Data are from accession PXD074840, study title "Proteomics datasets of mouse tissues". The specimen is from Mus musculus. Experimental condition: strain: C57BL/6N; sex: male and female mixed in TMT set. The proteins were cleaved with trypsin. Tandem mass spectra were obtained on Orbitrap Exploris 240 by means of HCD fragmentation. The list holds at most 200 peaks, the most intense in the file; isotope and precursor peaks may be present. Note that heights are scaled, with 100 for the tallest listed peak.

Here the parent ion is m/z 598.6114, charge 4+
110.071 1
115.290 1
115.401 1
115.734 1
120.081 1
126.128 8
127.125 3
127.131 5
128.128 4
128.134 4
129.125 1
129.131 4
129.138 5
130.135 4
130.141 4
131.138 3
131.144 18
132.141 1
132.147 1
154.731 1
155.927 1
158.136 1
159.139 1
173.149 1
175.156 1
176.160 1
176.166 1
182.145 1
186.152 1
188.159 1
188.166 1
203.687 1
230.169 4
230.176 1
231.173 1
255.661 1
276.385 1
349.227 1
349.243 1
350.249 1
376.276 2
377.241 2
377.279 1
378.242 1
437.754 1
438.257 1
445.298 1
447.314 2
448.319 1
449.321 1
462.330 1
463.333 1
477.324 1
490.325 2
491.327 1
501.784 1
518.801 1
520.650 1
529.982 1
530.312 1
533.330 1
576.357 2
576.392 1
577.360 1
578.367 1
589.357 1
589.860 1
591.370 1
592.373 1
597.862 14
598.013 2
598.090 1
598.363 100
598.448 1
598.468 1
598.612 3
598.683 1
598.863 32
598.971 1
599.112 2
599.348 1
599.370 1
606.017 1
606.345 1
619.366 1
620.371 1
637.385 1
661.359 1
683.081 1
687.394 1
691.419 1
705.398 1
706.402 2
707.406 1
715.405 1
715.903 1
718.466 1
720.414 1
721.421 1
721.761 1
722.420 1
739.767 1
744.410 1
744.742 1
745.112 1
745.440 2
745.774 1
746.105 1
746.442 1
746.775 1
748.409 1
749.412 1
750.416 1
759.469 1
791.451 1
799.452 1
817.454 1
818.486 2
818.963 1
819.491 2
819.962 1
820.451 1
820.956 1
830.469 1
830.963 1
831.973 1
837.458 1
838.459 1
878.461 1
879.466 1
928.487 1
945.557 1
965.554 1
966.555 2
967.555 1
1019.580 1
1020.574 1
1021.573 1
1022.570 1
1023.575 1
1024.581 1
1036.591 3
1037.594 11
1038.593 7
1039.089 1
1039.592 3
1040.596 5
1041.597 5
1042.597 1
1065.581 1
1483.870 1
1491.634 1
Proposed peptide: [TMT6plex]-DK[TMT6plex]GDAGVK[TMT6plex]ELDSLK[TMT6plex]
Estimated confidence: probable, 90%
Mods: a TMT 6/10/11-plex tag on the N-terminus, a TMT 6/10/11-plex tag on K2, a TMT 6/10/11-plex tag on K8 and a TMT 6/10/11-plex tag on K14 | Elemental formula: C94[13C]16H187N21[15N]4O32 | Theoretical neutral mass: 2390.4192 Da | Precursor mass error: -1.1 ppm | Share of listed intensity explained: 24% | Cleavages seen: 8 of 13 | Protein: D-beta-hydroxybutyrate dehydrogenase, mitochondrial (Bdh1, Q80XN0) | Organism: Mus musculus
Identified fragments: 131.14 tag reporter | 126.13 tag reporter | 127.13 tag reporter | 129.14 tag reporter | 129.13 tag reporter | 130.14 tag reporter | 230.17 cleaved tag | 128.13 tag reporter | 130.14 tag reporter | 128.13 tag reporter | 127.13 tag reporter | 131.14 tag reporter | 598.61 parent 4+ | 376.28 y(1) | 132.15 tag reporter iso1 | 231.17 cleaved tag iso1 | 606.02 b(11) 3+ | 437.75 b(4) 2+ | 377.28 y(1) iso1 | 529.98 b(9) 3+ | 576.39 y(3) | 759.47 b(3) | 132.14 tag reporter iso1 | 683.08 y(13) 3+ | 530.31 b(9) 3+ iso1 | 637.39 y(7)-NH3 2+ | 438.26 b(4) 2+ iso1 | 501.78 b(6) 2+ | 129.13 tag reporter | 691.42 y(4)